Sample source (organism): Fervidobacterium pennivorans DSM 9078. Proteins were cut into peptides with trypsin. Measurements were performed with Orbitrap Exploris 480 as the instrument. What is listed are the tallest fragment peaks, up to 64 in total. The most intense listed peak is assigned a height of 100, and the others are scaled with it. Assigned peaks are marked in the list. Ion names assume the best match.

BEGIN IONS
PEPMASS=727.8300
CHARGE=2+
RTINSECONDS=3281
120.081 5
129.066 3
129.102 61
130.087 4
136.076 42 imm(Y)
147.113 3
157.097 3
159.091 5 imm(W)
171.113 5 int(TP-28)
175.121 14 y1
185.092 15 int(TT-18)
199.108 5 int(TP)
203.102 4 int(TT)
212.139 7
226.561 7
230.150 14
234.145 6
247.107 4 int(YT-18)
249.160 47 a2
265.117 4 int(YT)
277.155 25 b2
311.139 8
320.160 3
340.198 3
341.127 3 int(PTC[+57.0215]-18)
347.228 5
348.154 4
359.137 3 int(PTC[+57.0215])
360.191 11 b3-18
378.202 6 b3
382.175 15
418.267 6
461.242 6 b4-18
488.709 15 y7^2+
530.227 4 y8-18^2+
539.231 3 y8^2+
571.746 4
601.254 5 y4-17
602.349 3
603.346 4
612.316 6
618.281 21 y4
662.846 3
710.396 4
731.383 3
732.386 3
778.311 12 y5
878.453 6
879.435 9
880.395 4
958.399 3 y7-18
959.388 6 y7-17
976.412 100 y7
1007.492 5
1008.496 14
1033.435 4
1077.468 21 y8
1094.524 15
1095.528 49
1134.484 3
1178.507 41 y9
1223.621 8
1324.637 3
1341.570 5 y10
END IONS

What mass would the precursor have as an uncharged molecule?
From (m/z − 1.00728) × 2 we get 1453.645 Da.

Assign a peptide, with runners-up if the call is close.
IYTTPTC[+57.0215]PWC[+57.0215]R (99%)
Likely co-fragmented peptide: GATKSEFEQLWR/2 at m/z 726.37, with b2 129.066, y5 731.383, y6 878.453, y7 1007.492, y8 1094.524